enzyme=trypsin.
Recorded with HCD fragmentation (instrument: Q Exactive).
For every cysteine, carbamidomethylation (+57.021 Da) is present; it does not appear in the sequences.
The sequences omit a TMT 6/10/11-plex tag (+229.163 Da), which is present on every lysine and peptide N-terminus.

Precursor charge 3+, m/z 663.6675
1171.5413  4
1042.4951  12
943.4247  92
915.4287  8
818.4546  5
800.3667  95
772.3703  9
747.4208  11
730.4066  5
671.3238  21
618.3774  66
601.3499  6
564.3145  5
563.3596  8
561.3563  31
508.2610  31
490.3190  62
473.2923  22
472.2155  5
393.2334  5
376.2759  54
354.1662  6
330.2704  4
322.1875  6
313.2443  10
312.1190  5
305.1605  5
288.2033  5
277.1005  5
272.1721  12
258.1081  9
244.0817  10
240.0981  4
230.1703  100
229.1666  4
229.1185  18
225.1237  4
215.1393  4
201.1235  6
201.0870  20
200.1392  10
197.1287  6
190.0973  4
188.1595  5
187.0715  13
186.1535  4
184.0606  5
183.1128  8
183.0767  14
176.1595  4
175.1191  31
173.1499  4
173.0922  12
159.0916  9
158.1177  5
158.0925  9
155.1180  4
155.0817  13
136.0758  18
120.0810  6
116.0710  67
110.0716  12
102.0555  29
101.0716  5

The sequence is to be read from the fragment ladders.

The neutral mass calculated from the precursor m/z 663.6675 and charge 3+ is 1987.981 Da.

y series, read from the C-terminus, beginning at water plus a proton (19.018):
y1 376.2759: +357.2581 = K(+229.16)
y2 490.3190: +114.0431 = N
y3 561.3563: +71.0373 = A
y4 618.3774: +57.0211 = G
y5 747.4208: +129.0434 = E
y6 818.4546: +71.0338 = A
Spacing between the final y ion and MH+: 1170.53 = a gap, not read here

The b series goes from the N-terminus, and its starting value is a proton (1.007):
b1 393.2334: +392.2261 = Y with the terminal +229.16
b2 508.2610: +115.0276 = D
b3 671.3238: +163.0628 = Y
b4 800.3667: +129.0429 = E
b5 943.4247: +143.0580 = E(+14.02)
b6 1042.4951: +99.0704 = V
b7 1171.5413: +129.0462 = E

matched_peptide = YDYEE(+14.02)VEAEGANK; calculated_mass = 1987.978 Da.

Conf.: 90%
Peaks accounted for:
mz,ion
102.0555,imm(E)
136.0758,imm(Y)
173.0922,internal-EA-28
183.0767,internal-EA-18
187.0715,internal-EG
201.0870,internal-EA
201.1235,internal-VE-28
229.1185,internal-VE
230.1703,cleaved tag
240.0981,internal-AEG-18
258.1081,internal-AEG
376.2759,y1
393.2334,b1
473.2923,y2-17
490.3190,y2
508.2610,b2
561.3563,y3
601.3499,y4-17
618.3774,y4
671.3238,b3
747.4208,y5
772.3703,a4
800.3667,b4
818.4546,y6
915.4287,a5
943.4247,b5
1042.4951,b6
1171.5413,b7